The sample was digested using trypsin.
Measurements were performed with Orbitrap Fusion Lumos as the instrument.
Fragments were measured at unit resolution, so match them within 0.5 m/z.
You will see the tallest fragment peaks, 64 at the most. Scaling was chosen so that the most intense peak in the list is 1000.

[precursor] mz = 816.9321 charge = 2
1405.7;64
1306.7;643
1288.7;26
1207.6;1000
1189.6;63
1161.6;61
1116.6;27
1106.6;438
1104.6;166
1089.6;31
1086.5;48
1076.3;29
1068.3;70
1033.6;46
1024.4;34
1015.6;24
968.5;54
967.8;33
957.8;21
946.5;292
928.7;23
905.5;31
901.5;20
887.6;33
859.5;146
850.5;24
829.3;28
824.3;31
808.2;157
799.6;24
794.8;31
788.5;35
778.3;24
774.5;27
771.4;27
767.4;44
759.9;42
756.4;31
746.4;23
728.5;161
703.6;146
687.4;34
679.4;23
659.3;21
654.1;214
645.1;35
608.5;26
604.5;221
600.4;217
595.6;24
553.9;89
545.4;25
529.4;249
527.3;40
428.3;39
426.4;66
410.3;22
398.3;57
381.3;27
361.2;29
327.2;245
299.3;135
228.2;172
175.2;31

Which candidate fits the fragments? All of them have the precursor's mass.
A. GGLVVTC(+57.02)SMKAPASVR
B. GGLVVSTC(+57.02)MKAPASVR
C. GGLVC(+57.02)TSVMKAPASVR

Candidate A. Matched b and y ions stand at 26 for A, 21 for B and 18 for C.

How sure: 99%
Fragment ions:
- 175.2: y1
- 361.2: y3
- 529.4: y5
- 600.4: y6
- 728.5: y7
- 859.5: y8
- 946.5: y9
- 1106.6: y10
- 553.9: y10^2
- 1207.6: y11
- 604.5: y11^2
- 1306.7: y12
- 654.1: y12^2
- 1405.7: y13
- 703.6: y13^2
- 759.9: y14^2
- 788.5: y15^2
- 228.2: b3
- 327.2: b4
- 426.4: b5
- 527.3: b6
- 687.4: b7
- 774.5: b8
- 905.5: b9
- 1033.6: b10
- 1104.6: b11
- 1089.6: y10-NH3
- 1189.6: y11-H2O
- 1288.7: y12-H2O
- 756.4: b8-H2O
- 1015.6: b10-H2O
- 1086.5: b11-H2O
- 299.3: a4
- 398.3: a5
- 659.3: a7
- 746.4: a8
- 808.2: parent-H2O^2